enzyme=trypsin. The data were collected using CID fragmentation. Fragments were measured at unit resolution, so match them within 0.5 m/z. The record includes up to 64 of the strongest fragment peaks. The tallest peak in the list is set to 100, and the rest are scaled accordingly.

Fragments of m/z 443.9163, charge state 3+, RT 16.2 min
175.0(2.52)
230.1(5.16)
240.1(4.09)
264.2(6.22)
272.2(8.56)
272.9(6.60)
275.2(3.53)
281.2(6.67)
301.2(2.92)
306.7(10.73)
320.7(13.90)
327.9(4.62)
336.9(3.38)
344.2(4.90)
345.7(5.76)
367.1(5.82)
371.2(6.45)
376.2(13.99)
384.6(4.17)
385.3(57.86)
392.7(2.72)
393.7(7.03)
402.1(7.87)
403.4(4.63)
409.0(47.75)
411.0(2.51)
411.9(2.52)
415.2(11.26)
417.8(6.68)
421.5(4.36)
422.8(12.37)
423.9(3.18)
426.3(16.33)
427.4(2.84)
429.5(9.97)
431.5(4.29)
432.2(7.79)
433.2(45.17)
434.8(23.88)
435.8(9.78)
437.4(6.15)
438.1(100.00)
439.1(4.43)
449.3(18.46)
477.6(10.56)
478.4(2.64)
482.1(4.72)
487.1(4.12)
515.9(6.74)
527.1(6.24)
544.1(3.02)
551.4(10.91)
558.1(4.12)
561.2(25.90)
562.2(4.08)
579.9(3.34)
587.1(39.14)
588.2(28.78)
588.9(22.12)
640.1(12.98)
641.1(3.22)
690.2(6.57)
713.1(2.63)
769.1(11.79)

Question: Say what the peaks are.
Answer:
- y1, 376.2
- y2, 433.2
- y3, 561.2
- y4, 690.2
- y4++, 345.7
- y5++, 402.1
- b1, 367.1
- b2, 527.1
- b3, 640.1
- b3++, 320.7
- b4, 769.1
- b4++, 385.3
- b5++, 449.3
- b6++, 477.6
- y2-H2O, 415.2
- precursor-H2O+++, 438.1
- y3 isotope, 562.2
- b3 isotope, 641.1

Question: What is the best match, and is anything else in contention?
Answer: [TMT6plex]-HC[Carbamidomethyl]LEQGK[TMT6plex] [0.99]